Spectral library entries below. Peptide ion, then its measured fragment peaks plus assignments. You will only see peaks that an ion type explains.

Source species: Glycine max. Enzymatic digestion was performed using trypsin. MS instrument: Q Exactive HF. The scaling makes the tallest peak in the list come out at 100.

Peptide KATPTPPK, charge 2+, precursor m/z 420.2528
pico 70.066 intens. 76.1 = immonium P; pico 74.061 intens. 8.4 = immonium T;
pico 84.081 intens. 100.0 = immonium K-NH3; pico 101.108 intens. 7.7 = a1;
pico 129.102 intens. 65.9 = y1-H2O; pico 130.086 intens. 15.2 = y1-NH3;
pico 147.113 intens. 21.5 = y1; pico 183.113 intens. 8.1 = b2-NH3;
pico 200.139 intens. 7.2 = b2; pico 226.155 intens. 9.7 = y2-H2O;
pico 244.165 intens. 27.1 = y2; pico 323.207 intens. 12.8 = y3-H2O;
pico 341.218 intens. 60.9 = y3; pico 411.741 intens. 5.4 = precursor-NH3^2+;
pico 481.281 intens. 7.5 = b5-H2O; pico 482.262 intens. 4.3 = b5-NH3;
pico 499.290 intens. 9.2 = b5; pico 521.307 intens. 3.9 = y5-H2O;
pico 539.316 intens. 7.0 = y5; pico 640.361 intens. 6.1 = y6;
pico 711.393 intens. 5.2 = y7
How sure: confident, 99%

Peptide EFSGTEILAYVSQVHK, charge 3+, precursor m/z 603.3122
pico 129.102 intens. 33.3 = y1-H2O; pico 130.086 intens. 13.2 = y1-NH3;
pico 136.075 intens. 93.3 = immonium Y; pico 141.065 intens. 11.0 = int GT-H2O;
pico 147.113 intens. 20.4 = y1; pico 159.076 intens. 9.3 = int GT;
pico 199.180 intens. 12.5 = int IL-CO; pico 200.139 intens. 19.6 = int QV-CO;
pico 207.112 intens. 19.8 = int FS-CO; pico 215.138 intens. 17.7 = int EI-CO;
pico 216.098 intens. 11.4 = int SQ; pico 227.175 intens. 11.9 = int IL;
pico 228.098 intens. 25.9 = int SGT-H2O; pico 228.134 intens. 9.8 = int QV;
pico 235.107 intens. 15.7 = int FS; pico 237.134 intens. 13.7 = int VH;
pico 243.133 intens. 16.9 = int EI; pico 246.108 intens. 17.0 = int SGT;
pico 249.123 intens. 98.2 = a2; pico 259.108 intens. 27.8 = b2-H2O;
pico 266.161 intens. 37.8 = y2-H2O; pico 270.108 intens. 23.6 = int GTE-H2O;
pico 277.118 intens. 11.1 = b2; pico 284.171 intens. 77.5 = y2;
pico 288.118 intens. 17.5 = int GTE; pico 315.166 intens. 11.4 = int VSQ;
pico 344.182 intens. 11.4 = int TEI; pico 346.140 intens. 16.9 = b3-H2O;
pico 375.150 intens. 25.2 = int SGTE; pico 383.238 intens. 22.0 = y3;
pico 452.224 intens. 18.5 = int SQVH; pico 504.210 intens. 12.1 = b5-H2O;
pico 598.329 intens. 100.0 = y5; pico 697.399 intens. 59.2 = y6;
pico 746.335 intens. 9.9 = b7-H2O; pico 860.460 intens. 76.1 = y7;
pico 931.497 intens. 78.3 = y8; pico 1044.579 intens. 43.9 = y9
How sure: confident, 99%